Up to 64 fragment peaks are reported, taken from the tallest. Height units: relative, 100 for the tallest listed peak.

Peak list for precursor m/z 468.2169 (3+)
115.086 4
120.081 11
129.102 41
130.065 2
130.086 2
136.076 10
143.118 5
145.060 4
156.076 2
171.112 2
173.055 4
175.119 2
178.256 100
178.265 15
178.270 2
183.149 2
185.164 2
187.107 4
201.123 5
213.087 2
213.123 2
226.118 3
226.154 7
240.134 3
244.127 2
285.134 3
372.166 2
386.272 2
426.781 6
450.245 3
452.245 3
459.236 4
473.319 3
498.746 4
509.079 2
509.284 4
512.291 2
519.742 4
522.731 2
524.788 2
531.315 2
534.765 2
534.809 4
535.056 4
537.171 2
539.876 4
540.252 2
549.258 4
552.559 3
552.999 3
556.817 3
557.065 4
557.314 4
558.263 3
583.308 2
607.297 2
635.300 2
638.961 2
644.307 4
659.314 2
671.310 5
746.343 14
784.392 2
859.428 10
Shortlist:
  DGSFHLSTRNPDG: almost certain, 99%
PTMs: none | Formula: C58H87N19O22 | Mass error: +1.1 ppm | Bonds covered: 7 of 12 | Protein: Basement membrane-specific heparan sulfate proteoglycan core protein (HSPG2, P98160) | Position in protein: 908-920 | Stretches of unproven order: S3-F4, R9-G13
Ion assignments:
mz,ion
120.081,immonium F
145.060,a2
173.055,b2
498.746,y9(2+)
540.252,y5-H2O
549.258,b10-H2O(2+)
558.263,y5
635.300,y12-H2O(2+)
644.307,y12(2+)
659.314,y6
746.343,y7
859.428,y8

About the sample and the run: Biological source: Homo sapiens. The experiment did not involve protease digestion of the sample. Instrument and fragmentation method: Orbitrap Fusion Lumos, HCD.